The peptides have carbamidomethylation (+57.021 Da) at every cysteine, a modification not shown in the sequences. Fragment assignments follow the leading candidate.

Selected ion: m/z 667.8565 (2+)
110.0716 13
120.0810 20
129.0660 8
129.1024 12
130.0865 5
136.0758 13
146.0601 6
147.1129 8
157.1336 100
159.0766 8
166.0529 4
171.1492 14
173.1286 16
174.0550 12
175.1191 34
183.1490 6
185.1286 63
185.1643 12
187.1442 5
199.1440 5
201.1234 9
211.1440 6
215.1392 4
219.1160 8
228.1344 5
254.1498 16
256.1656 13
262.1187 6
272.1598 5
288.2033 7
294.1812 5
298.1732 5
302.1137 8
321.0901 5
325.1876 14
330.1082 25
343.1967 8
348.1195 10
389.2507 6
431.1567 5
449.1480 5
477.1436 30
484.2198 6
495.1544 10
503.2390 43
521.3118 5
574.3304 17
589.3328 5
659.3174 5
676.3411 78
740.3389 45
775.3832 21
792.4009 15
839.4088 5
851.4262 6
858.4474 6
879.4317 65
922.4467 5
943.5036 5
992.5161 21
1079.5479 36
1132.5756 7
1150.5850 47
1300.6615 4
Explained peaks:
a2+: 157.1336
int AS: 159.0766
int SL-CO: 173.1286
y1+: 175.1191
b2+: 185.1286
int TI-CO: 187.1442
int SL: 201.1234
int TI: 215.1392
int IAS-H2O: 254.1498
b3+: 256.1656
int IAS: 272.1598
y2+: 288.2033
b4-H2O+: 325.1876
b4+: 343.1967
y3+: 389.2507
y5+: 574.3304
y6+: 792.4009
y7+: 879.4317
y8+: 992.5161
y9+: 1079.5479
y10-H2O+: 1132.5756
y10+: 1150.5850
Putative IDs: {"AIASLSW(diox)GQTIR": "90%"}
Molecular formula: C58H95N17O19 | Calculated mass: 1333.6990 Da | Precursor error: -0.4 ppm | Share of listed intensity explained: 50% | Neutral mass: 1333.698 Da

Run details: The study covers Spodoptera frugiperda and Trichoplusia ni. The sample: strain: Sf21; material: cells; extract: tryptic peptides, high pH reversed-phase prefractionated; method: MaxQuant Andromeda peak list, HCD FTMS. Protein cleavage by trypsin. Fragment peaks have been charge-reduced to 1+ wherever their charge could be determined.